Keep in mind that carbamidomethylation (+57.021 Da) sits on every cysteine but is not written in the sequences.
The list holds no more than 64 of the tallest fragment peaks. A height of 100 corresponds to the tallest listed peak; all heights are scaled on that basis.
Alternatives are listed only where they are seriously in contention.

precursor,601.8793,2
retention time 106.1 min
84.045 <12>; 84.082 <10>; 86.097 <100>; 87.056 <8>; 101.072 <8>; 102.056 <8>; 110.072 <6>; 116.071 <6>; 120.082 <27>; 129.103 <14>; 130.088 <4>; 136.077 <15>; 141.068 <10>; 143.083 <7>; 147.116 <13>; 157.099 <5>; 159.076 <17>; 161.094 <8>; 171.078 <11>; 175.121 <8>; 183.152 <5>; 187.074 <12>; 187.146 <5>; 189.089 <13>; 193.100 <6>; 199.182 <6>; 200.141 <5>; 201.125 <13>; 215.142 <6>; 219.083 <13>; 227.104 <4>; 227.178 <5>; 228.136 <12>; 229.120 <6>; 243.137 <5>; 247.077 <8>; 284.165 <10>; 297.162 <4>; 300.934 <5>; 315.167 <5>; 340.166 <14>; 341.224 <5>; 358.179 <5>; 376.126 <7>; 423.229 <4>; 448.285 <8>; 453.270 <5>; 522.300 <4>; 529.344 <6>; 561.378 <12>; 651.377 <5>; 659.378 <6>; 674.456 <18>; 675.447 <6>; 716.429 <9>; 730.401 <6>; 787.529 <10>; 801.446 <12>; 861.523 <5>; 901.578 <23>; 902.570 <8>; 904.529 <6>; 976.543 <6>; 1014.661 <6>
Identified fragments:
* 86.10 = immonium L/I
* 901.58 = y8
* 674.46 = y6
* 129.10 = y1-H2O
* 147.12 = y1
* 189.09 = b2
* 171.08 = b2-H2O
* 284.17 = b3-H2O
* 84.08 = immonium K-NH3
* 787.53 = y7
* 448.29 = y4
* 161.09 = a2
* 87.06 = immonium N
* 1014.66 = y9
* 341.22 = INI internal
* 130.09 = y1-NH3
Best candidate: STINILLSTLK (0.99)
Modified residues: none
Chemical formula: C54H99N13O17
Calculated mass: 1201.7282 Da
Error: +13.2 ppm
Explained intensity: 41%
Species: Homo sapiens
Termini: one end was not made by the enzyme
Residues whose order the peaks leave open: S1-T2, S8-L10

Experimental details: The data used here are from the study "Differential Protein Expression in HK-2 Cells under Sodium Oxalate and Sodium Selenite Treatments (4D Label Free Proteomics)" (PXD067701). The sample analysed here came from Homo sapiens. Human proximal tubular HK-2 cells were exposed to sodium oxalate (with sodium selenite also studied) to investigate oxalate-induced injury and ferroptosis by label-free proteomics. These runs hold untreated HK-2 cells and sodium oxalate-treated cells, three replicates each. Recorded for this sample: strain: HK-2; material: cells. Digestion: trypsin. How were the spectra acquired? On Q Exactive, using HCD.